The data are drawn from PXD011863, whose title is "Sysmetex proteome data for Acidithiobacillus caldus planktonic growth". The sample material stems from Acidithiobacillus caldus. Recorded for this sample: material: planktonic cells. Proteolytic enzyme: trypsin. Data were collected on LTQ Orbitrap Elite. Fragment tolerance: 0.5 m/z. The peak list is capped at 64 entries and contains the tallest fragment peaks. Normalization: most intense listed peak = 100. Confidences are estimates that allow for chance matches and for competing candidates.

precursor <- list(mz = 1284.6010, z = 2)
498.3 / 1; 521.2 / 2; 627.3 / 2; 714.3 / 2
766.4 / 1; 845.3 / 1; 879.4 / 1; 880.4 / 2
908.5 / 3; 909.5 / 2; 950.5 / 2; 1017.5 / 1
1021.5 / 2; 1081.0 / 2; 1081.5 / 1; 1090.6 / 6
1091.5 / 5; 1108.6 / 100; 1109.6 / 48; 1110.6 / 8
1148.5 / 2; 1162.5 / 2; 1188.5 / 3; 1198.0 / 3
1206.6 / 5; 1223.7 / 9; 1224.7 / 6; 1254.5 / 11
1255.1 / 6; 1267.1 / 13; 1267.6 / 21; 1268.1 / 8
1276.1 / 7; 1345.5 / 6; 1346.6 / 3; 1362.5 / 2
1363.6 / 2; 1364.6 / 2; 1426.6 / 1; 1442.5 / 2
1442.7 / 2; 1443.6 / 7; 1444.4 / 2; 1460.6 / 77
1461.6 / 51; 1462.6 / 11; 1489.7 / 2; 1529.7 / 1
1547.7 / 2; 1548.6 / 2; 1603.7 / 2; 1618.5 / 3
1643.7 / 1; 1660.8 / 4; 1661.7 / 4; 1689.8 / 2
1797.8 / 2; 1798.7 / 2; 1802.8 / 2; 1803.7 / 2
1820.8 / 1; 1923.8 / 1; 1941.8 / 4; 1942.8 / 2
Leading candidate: AQAARESGHGGGHEDSAALTQQYAR
Chance of being right: 99%
Modifications: none | Chemical formula: C104H162N38O39 | Theoretical neutral mass: 2567.1861 Da | Explained intensity: 74% | Protein's organism: Acidithiobacillus caldus
Peak labels: {"1108.6": "y10", "1460.6": "b15", "1461.6": "b15 13C", "1109.6": "y10 13C", "1223.7": "y11", "1443.6": "b15-NH3", "1224.7": "y11 13C", "1090.6": "y10-H2O", "1345.5": "b14", "1206.6": "y11-NH3", "1941.8": "y19", "1660.8": "y16", "908.5": "b9", "1346.6": "b14 13C", "1442.7": "b15-H2O", "950.5": "y8", "1603.7": "y15", "714.3": "b7", "1942.8": "y19 13C", "627.3": "b6", "1802.8": "b19", "1444.4": "b15-NH3 13C", "1689.8": "b18", "1797.8": "y17", "1547.7": "b16", "1798.7": "y17 13C", "1803.7": "b19 13C", "1021.5": "y9", "909.5": "b9 13C", "1548.6": "b16 13C", "766.4": "y6", "498.3": "b5", "879.4": "y7"}